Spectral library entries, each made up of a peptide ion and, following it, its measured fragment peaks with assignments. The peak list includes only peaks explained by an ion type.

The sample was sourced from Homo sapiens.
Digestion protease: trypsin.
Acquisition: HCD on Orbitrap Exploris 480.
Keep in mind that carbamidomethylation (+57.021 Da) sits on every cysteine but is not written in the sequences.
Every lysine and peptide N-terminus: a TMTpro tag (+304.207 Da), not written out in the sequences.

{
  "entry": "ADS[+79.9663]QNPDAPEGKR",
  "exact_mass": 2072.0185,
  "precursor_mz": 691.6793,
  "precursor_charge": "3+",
  "mz_values": [112.087, 175.119, 213.087, 305.215, 332.725, 348.257, 376.252, 445.772, 481.291, 491.279, 560.300, 587.332, 647.416, 659.020, 659.355, 664.443, 688.358, 873.514, 890.541, 899.453, 961.576, 1014.480, 1173.653],
  "intensity_values": [72, 265, 102, 158, 103, 83, 171, 94, 999, 280, 172, 153, 99, 347, 480, 96, 174, 109, 235, 119, 356, 289, 214],
  "ion": ["Imm-R-NH3", "y1", "int(PD)", "intact tag", "y3++", "a1", "b1", "y5++", "y6++", "b2", "b3-H3PO4", "y8++", "y3-NH3", "prec-H3PO4+++", "prec-H3PO4+++ isotope", "y3", "b4-H3PO4", "y5-NH3", "y5", "b6-H3PO4", "y6", "b7-H3PO4", "y8"]
}
ID confidence: 99%